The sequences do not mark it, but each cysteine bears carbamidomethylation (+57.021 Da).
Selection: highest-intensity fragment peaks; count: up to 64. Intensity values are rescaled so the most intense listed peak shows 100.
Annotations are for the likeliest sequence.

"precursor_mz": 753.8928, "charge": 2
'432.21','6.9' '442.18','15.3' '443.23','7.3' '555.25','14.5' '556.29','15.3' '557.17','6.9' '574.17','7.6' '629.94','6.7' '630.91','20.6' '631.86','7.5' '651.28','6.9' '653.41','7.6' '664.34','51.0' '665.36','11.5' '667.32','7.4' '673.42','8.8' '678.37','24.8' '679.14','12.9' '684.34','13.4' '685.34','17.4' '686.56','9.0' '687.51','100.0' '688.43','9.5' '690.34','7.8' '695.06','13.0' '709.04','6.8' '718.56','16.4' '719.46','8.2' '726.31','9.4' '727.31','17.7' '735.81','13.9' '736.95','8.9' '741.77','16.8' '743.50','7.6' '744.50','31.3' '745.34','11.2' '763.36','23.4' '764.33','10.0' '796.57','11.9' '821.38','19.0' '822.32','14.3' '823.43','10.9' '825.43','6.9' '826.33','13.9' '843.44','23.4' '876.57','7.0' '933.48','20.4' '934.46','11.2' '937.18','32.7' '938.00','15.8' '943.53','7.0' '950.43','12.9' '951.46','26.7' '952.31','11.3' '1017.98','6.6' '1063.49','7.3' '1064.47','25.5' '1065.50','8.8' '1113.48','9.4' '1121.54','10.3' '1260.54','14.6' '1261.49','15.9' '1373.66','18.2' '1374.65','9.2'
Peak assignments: b5 (443.23), b6-H2O (556.29), b6 (574.17), y12 2+ (653.41), y5 (664.34), y5 13C (665.36), b8-H2O (726.31), b8-NH3 (727.31), y6 (763.36), y6 13C (764.33), b9-H2O (825.43), b9-NH3 (826.33), b9 (843.44), y7 (876.57), y8 (933.48), y8 13C (934.46), y9 (1064.47), y9 13C (1065.50), y10 (1121.54)
Peptide matches:
* SNLAGMGIVPLCFK, 0.99
PTMs: only the fixed ones | Molecular formula: C67H111N17O18S2 | Error: -1.6 ppm | Cleavages seen: 7 of 13 | Measured neutral mass: 1505.771 Da | Residues the ladder does not order: S1-N2, L3-A4, P10-K14

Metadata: Proteins were cut into peptides with trypsin. Spectra were acquired by CID fragmentation. Fragments were measured at unit resolution, so match them within 0.5 m/z.